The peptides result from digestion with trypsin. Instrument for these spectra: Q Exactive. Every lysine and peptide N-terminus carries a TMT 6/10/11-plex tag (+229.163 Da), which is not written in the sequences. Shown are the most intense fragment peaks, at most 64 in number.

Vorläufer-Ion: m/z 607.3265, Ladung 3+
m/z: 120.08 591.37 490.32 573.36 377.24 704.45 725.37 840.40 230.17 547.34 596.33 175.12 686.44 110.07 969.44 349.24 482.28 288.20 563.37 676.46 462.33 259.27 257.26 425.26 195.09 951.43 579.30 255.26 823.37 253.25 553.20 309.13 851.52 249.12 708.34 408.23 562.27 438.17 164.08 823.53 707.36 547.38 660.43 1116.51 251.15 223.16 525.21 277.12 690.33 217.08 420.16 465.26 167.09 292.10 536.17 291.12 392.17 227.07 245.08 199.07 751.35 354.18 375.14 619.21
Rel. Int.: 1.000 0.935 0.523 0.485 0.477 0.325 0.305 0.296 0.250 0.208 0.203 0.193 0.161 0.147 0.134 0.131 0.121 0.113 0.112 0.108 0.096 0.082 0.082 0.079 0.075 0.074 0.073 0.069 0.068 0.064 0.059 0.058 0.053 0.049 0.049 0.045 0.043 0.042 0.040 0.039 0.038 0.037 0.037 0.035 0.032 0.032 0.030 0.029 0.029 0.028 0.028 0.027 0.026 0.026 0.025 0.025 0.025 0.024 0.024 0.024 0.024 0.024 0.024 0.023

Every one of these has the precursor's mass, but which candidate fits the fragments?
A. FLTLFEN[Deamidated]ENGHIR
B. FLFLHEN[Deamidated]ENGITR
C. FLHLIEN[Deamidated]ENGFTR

Candidate A. b and y ions matched: 14 for A, 3 for B and 3 for C.

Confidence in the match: 0.99
Labelled peaks: imm H 110.07; imm F 120.08; internal GH-CO 167.09; y1 175.12; internal GH 195.09; internal EN[Deamidated]-CO 217.08; internal HI-CO 223.16; internal EN[Deamidated]-H2O 227.07; tag ion 230.17; internal EN[Deamidated] 245.08; internal FE-CO 249.12; internal HI 251.15; internal FE 277.12; y2 288.20; internal NGH 309.13; a1 349.24; y6-H2O++ 354.18; b1 377.24; y3-NH3 408.23; y3 425.26; internal ENGH 438.17; a2 462.33; y4-NH3 465.26; y4 482.28; b2 490.32; a3 563.37; b3-H2O 573.36; y5-NH3 579.30; b3 591.37; y5 596.33; a4 676.46; b4-H2O 686.44; b4 704.45; y6-H2O 707.36; y6-NH3 708.34; y6 725.37; y7-NH3 823.37; a5 823.53; y7 840.40; b5 851.52; y8-H2O 951.43; y8 969.44; y9 1116.51